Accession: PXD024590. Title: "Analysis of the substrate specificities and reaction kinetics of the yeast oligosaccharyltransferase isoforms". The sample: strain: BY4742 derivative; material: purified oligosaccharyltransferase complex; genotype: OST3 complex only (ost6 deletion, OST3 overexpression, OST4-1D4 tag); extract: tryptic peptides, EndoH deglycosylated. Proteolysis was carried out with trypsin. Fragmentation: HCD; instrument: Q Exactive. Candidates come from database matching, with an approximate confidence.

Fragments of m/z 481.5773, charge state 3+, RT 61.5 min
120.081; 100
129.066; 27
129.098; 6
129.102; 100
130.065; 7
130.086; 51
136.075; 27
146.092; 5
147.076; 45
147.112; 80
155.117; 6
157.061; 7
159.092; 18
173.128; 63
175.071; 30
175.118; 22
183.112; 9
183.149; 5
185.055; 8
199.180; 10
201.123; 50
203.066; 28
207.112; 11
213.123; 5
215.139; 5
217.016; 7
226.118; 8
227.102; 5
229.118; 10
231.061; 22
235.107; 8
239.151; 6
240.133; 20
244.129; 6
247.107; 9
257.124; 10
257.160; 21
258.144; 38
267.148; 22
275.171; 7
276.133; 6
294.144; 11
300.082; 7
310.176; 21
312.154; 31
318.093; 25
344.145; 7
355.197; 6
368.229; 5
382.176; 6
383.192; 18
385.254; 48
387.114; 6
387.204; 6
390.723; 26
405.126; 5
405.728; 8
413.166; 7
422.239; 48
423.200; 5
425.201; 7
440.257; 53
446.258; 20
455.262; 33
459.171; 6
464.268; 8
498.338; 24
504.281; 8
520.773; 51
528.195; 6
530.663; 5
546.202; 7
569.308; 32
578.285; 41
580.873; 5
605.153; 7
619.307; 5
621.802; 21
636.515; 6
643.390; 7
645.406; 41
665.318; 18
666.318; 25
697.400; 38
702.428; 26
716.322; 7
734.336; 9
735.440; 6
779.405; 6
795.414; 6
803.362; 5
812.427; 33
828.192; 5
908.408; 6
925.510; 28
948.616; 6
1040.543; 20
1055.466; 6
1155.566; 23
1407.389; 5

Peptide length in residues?
12 residues in total.

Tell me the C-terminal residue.
Lysine [K].

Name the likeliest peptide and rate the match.
- ISSN[Deamidated]DLDKFFQK - 0.99

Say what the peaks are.
147.112 (y1), 275.171 (y2), 422.239 (y3), 569.308 (y4), 697.400 (y5), 812.427 (y6), 925.510 (y7), 1040.543 (y8), 520.773 (y8^2), 1155.566 (y9), 578.285 (y9^2), 621.802 (y10^2), 665.318 (y11^2), 201.123 (b2), 129.102 (y1-H2O), 130.086 (y1-NH3), 257.160 (y2-H2O), 258.144 (y2-NH3), 183.112 (b2-H2O), 173.128 (a2), 300.082 (int. SN[Deamidated]D-H2O), 318.093 (int. SN[Deamidated]D), 344.145 (int. N[Deamidated]DL), 405.126 (int. SSN[Deamidated]D), 423.200 (int. FFQ), 459.171 (int. N[Deamidated]DLD), 504.281 (int. LDKF), 120.081 (Imm-F)

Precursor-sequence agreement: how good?
The mass error is +0.8 ppm, as the calculated m/z is 481.5769.

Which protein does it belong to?
Nucleoporin NUP49/NSP49 (NUP49, Q02199), residues 364 to 375.

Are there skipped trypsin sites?
1 (after K8).

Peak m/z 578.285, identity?
At m/z 578.285 the ion is y9^2, which denotes the last 9 residues (NDLDKFFQK), charge 2+.